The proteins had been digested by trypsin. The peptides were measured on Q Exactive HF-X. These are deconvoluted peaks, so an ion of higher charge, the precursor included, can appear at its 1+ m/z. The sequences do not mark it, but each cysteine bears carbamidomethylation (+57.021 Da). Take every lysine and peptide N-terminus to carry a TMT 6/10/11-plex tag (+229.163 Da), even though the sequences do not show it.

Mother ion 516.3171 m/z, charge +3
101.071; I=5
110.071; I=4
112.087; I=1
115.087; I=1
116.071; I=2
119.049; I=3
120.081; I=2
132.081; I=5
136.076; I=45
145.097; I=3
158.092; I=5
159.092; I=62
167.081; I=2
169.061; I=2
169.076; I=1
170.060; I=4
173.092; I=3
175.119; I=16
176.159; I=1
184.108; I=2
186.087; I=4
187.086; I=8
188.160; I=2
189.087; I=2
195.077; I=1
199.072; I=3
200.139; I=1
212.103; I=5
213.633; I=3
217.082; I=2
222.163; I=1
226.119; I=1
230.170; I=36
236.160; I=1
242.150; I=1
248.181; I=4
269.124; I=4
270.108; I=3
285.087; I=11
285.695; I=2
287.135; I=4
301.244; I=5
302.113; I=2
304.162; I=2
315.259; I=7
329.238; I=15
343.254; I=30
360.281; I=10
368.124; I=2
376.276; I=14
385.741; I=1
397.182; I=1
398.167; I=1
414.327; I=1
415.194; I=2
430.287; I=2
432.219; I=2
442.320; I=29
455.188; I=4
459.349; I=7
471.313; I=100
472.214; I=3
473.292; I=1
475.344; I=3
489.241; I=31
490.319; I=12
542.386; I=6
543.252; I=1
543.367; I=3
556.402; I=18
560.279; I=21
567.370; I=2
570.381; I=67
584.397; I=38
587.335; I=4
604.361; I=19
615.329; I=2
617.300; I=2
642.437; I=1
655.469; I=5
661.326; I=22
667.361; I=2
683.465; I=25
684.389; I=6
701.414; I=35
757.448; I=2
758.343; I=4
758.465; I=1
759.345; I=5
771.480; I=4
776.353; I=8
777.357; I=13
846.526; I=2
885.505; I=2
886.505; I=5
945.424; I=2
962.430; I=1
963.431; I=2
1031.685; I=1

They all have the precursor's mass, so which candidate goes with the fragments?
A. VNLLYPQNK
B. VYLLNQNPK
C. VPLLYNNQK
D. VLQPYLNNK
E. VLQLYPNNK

Choose E, VLQLYPNNK.

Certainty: 0.99
Explained peaks: Imm-Q 101.071, Imm-Y 136.076, tag ion 230.170, a1 301.244, b1 329.238, y1 376.276, a2 414.327, b2 442.320, y2-NH3 473.292, y2 490.319, a3 542.386, b3 570.381, y3-NH3 587.335, y3 604.361, a4 655.469, b4 683.465, y4-NH3 684.389, y4 701.414, b5 846.526